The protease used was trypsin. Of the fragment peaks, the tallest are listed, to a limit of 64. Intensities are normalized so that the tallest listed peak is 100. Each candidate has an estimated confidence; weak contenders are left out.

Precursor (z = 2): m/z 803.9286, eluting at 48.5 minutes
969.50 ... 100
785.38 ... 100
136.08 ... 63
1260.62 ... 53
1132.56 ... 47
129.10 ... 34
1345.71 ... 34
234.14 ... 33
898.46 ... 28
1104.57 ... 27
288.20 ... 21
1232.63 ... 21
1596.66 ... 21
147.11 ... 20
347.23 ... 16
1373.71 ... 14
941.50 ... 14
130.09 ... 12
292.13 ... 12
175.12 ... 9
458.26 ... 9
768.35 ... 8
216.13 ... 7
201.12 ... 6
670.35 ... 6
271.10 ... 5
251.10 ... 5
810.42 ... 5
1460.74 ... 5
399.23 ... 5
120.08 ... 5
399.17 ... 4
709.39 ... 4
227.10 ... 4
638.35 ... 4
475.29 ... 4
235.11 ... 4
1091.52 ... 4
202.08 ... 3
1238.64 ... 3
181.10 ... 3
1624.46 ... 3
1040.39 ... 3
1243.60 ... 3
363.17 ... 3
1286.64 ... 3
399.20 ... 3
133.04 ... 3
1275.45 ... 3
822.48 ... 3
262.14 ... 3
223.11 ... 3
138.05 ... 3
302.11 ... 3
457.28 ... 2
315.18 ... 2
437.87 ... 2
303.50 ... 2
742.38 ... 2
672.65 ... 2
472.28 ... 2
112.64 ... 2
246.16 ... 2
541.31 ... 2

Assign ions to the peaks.
147.11,y1 +K
234.14,y2 +S
347.23,y3 +L
475.29,y4 +Q
638.35,y5 +Y
709.39,y6 +A
822.48,y7 +I
399.23,b3 +RIE
541.31,b5 +AA
670.35,b6 +E
785.38,b7 +D
898.46,b8 +I
969.50,b9 +A
1132.56,b10 +Y
1260.62,b11 +Q
1373.71,b12 +L
1460.74,b13 +S
129.10,y1-H2O
130.09,y1-NH3
216.13,y2-H2O
457.28,y4-H2O
458.26,y4-NH3
768.35,b7-NH3
1243.60,b11-NH3
941.50,a9
1104.57,a10
1232.63,a11
1345.71,a12
201.12,int. LS
235.11,int. AY
292.13,int. YQ
363.17,int. AYQ
136.08,immonium Y

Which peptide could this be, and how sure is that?
#1 RIEAAEDIAYQLSK, probability 0.99